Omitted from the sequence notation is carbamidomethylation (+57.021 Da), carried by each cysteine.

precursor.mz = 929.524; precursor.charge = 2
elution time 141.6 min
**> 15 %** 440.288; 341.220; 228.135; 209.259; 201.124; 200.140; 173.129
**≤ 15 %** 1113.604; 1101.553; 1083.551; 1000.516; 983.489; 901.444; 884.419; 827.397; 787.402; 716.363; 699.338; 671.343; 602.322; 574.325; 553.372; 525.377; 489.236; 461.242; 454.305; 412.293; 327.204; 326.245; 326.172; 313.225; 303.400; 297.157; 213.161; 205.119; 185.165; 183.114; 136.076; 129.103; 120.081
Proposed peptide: NILVIPDLYINAGGVTVS
Chance of being right: 70%
Competing matches: other (30%)
Labelled peaks: b3 341.220, b4 440.288, b2 228.135, a2 200.140, VT-CO internal 173.129, VT internal 201.124, PDLYI internal 602.322, b5 553.372, PDLY internal 489.236, IPD internal 326.172, a3 313.225, LV internal 213.161, PDLYIN internal 716.363, a4 412.293, y2 205.119, LV-CO internal 185.165, imm. Y 136.076, a5 525.377, ILV internal 326.245, VT-H2O internal 183.114

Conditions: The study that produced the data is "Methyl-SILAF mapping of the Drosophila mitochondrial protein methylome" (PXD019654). This sample is of Drosophila melanogaster origin. Cleaved with trypsin. The fragmentation method was HCD.